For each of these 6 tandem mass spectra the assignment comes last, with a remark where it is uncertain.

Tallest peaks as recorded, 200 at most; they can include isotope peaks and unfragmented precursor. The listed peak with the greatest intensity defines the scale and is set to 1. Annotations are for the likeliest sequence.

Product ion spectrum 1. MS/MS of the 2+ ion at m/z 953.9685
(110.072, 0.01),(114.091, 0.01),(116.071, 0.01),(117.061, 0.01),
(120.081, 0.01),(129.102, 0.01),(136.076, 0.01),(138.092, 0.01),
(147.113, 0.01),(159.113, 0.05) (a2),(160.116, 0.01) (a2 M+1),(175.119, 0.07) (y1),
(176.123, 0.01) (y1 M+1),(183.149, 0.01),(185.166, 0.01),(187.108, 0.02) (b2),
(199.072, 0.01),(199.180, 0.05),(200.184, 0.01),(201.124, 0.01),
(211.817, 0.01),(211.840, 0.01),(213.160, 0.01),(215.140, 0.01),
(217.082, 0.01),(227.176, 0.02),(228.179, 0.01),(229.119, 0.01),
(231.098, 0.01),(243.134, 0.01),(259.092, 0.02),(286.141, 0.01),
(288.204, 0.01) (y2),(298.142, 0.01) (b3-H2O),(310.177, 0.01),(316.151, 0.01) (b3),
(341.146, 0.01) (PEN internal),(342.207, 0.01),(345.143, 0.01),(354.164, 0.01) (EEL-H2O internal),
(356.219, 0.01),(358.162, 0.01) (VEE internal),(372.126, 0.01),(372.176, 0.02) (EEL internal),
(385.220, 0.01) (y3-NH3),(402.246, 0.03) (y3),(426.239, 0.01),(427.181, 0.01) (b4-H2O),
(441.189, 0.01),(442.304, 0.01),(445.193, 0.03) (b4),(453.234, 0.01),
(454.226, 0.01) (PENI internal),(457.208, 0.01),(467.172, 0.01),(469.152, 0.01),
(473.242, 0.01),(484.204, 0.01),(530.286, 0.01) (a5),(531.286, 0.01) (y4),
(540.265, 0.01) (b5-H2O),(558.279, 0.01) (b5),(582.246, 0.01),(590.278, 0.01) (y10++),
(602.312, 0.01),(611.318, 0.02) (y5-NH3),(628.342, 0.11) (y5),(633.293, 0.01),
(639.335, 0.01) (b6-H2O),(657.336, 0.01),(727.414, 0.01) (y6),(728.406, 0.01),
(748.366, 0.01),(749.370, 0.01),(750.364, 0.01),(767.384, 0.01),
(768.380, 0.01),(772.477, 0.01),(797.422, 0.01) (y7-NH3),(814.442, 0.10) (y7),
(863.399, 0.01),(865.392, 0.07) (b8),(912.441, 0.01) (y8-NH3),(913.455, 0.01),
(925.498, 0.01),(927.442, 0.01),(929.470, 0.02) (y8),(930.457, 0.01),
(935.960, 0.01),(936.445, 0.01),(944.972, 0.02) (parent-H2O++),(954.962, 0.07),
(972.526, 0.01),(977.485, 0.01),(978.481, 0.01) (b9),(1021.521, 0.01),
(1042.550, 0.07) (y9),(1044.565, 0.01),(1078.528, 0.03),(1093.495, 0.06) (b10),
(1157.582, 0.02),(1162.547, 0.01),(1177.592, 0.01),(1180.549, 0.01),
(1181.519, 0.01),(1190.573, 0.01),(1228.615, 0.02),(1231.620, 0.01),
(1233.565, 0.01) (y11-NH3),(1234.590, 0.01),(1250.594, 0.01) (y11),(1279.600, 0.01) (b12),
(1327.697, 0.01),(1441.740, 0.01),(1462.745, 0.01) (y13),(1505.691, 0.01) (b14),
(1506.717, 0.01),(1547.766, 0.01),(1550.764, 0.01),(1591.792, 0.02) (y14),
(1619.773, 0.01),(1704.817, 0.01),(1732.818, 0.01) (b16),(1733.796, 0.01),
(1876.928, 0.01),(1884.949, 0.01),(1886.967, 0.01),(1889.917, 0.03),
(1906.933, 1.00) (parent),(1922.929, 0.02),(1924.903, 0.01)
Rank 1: SVEELVADLDSVPENIR with a sodium ion in place of a proton (+21.982 Da) (unlocalised) [good]
Organism: Bacillus subtilis | Measured neutral mass: 1905.922 Da

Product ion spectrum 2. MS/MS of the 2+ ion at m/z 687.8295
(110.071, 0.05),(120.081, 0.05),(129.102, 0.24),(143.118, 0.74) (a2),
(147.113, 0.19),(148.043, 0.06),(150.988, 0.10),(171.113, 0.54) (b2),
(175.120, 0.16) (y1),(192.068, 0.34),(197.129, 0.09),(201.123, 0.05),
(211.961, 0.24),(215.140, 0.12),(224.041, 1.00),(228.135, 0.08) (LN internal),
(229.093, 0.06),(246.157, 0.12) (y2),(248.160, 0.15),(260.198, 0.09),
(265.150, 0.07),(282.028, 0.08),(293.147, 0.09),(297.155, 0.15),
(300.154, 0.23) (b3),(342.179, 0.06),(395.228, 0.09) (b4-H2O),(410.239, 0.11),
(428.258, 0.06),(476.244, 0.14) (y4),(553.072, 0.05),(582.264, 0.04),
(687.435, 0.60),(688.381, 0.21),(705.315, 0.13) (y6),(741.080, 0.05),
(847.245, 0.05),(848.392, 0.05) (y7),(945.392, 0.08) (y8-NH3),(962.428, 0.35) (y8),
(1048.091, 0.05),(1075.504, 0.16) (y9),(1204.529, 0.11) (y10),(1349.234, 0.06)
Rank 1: AVELNE(me)NDTEAR [good]
Error: +1.6 ppm | Measured neutral mass: 1373.644 Da

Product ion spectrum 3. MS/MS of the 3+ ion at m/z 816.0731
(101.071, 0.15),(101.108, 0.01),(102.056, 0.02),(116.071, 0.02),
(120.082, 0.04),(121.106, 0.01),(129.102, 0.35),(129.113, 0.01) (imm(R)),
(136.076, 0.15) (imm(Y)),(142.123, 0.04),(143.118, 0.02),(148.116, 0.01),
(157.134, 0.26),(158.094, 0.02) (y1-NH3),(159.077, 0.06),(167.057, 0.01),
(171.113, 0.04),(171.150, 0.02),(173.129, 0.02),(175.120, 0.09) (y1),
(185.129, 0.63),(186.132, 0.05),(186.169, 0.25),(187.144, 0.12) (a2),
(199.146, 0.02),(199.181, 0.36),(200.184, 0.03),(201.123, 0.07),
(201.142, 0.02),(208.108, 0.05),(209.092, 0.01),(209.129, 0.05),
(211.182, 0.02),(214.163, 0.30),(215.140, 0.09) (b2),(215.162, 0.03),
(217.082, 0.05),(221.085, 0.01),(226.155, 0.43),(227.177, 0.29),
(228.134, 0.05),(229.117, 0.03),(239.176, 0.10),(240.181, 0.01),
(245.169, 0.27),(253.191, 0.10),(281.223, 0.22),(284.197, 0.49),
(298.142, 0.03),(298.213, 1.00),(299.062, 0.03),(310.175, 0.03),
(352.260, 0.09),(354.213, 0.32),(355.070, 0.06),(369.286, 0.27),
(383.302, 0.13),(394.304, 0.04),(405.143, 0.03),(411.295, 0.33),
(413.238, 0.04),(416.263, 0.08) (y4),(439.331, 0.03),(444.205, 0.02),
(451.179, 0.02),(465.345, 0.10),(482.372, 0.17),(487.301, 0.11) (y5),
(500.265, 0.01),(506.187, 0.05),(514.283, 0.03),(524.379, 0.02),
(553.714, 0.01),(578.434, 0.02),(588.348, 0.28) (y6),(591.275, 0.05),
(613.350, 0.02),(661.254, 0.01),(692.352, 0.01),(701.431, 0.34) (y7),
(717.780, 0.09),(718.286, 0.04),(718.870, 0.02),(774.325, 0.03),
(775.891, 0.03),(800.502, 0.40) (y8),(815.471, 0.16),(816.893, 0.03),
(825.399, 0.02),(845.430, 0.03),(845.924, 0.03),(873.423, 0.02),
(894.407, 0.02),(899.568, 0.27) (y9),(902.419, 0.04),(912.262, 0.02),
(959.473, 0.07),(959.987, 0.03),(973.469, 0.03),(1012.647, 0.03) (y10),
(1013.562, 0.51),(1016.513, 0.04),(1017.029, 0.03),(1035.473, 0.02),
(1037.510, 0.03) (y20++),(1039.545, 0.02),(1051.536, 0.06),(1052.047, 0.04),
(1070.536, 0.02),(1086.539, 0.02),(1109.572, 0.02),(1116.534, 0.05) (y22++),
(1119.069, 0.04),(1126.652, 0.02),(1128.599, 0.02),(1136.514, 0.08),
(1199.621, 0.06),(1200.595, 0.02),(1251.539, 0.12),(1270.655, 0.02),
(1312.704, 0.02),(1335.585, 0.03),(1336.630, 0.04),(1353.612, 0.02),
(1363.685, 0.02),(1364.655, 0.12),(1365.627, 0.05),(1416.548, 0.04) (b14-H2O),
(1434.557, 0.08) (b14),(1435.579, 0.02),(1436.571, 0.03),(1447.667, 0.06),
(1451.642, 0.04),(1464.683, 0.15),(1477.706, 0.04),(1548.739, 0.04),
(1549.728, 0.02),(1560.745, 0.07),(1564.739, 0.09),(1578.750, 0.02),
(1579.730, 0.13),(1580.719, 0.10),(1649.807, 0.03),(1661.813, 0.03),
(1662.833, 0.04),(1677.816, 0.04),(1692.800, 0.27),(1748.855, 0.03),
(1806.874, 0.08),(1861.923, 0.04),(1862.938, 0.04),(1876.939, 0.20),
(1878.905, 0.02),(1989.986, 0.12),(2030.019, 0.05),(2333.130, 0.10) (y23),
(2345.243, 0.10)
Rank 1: ITGTSNYEDTAGSDIVVITAGIAR with a sodium ion in place of a proton (+21.982 Da); the site is not settled [tentative]
Measured neutral mass: 2445.197 Da

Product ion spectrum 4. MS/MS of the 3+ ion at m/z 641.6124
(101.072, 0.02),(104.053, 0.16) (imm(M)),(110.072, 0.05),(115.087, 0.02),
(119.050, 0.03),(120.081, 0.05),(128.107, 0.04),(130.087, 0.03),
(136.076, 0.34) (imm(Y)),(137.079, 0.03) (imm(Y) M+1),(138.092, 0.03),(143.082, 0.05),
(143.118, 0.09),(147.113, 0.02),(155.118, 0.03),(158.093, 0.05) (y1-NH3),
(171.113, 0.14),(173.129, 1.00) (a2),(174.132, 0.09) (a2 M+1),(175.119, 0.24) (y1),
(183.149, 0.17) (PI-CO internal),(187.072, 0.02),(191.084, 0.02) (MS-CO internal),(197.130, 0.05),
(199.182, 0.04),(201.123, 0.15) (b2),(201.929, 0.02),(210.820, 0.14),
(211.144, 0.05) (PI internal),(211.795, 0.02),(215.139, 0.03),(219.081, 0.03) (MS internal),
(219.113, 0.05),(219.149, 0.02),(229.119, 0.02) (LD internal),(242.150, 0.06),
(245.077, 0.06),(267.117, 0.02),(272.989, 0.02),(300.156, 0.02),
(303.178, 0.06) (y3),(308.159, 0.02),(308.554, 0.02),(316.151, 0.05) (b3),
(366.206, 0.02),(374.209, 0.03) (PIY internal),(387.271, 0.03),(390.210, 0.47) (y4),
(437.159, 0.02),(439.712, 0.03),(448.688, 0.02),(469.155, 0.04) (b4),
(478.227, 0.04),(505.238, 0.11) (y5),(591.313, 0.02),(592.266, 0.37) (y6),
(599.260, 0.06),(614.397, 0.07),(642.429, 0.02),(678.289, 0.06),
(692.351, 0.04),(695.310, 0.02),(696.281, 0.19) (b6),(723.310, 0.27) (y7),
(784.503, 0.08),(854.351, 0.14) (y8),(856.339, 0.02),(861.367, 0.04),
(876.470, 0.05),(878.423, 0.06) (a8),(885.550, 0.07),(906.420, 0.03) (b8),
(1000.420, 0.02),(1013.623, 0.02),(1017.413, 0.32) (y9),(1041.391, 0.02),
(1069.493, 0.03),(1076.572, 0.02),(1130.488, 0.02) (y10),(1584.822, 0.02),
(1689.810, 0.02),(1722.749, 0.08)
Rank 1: SLDELNPIYMMSDSGAR + an aluminium ion in place of three protons (+23.958 Da) (site open) [good]
Organism: Bacillus subtilis | Measured neutral mass: 1921.815 Da

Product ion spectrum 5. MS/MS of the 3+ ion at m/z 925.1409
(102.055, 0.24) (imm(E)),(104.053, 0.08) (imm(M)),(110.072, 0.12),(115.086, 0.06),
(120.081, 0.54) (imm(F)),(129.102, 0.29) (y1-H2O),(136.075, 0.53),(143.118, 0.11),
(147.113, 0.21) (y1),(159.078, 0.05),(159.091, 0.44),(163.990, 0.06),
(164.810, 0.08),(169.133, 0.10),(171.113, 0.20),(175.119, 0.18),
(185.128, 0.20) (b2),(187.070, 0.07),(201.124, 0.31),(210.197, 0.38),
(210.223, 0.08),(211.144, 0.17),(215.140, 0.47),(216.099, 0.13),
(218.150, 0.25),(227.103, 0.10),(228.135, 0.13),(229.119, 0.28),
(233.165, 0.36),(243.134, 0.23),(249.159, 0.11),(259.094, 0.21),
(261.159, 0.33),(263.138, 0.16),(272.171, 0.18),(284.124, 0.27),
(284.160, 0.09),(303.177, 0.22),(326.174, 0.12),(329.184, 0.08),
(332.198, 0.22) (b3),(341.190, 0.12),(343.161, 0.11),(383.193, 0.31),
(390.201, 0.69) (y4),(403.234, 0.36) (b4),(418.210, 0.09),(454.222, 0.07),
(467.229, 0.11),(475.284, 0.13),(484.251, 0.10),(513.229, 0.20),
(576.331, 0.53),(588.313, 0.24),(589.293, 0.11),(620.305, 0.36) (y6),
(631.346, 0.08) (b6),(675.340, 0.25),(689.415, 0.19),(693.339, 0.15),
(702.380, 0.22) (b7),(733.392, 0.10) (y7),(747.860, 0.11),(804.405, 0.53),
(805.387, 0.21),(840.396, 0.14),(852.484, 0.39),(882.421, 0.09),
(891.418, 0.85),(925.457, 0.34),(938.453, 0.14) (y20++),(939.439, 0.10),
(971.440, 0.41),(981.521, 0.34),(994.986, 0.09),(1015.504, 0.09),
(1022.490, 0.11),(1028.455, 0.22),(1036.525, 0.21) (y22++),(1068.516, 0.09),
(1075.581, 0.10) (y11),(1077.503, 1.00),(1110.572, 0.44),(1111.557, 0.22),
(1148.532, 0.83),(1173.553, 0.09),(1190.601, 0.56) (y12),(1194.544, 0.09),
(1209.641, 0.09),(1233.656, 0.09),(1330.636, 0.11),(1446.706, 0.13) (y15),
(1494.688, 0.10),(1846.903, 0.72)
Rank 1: ALFALDAPVSGGDIGAQN(deam)GTLAIMVGGEK [good]
Error: +0.2 ppm | Organism: Bacillus subtilis | Measured neutral mass: 2772.401 Da

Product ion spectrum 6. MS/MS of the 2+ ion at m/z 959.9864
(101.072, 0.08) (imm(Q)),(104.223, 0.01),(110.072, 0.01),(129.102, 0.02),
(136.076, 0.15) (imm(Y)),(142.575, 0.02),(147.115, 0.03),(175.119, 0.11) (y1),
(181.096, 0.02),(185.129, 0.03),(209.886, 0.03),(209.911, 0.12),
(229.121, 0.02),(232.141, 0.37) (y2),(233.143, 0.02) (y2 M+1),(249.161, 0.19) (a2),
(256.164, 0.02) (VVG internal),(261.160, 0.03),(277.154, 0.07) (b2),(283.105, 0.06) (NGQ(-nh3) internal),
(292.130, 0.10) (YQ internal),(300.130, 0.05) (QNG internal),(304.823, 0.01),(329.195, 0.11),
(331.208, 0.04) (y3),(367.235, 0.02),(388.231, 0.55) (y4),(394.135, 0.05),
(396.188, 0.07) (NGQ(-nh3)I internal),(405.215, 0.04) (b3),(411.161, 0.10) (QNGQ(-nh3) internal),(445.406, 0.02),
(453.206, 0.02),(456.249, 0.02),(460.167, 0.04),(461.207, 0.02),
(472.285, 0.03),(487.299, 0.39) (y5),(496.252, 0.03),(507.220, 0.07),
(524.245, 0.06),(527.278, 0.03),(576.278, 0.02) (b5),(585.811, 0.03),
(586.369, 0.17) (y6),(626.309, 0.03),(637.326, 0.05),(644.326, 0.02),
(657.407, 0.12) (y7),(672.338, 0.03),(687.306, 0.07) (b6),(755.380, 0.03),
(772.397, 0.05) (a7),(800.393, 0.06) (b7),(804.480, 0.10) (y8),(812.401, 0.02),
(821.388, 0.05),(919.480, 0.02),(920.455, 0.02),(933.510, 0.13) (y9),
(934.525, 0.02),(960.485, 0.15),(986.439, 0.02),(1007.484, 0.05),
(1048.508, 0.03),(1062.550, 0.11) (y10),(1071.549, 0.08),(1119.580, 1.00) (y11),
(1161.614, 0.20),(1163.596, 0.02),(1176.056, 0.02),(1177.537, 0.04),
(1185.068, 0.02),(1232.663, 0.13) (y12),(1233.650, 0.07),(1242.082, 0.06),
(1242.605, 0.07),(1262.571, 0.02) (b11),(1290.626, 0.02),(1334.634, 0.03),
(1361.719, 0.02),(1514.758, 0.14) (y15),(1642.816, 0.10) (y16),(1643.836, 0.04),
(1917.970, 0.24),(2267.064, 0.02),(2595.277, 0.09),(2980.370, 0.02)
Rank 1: LYQNGQ(-nh3)IGEEFAVVGVGR [fair] / LYQN(-nh3)GQIGEEFAVVGVGR [speculative]
Localization is not certain.
Measured neutral mass: 1917.958 Da

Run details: Organism: Bacillus subtilis subsp. subtilis str. 168. Digestion protease: trypsin. Data were collected on Q Exactive.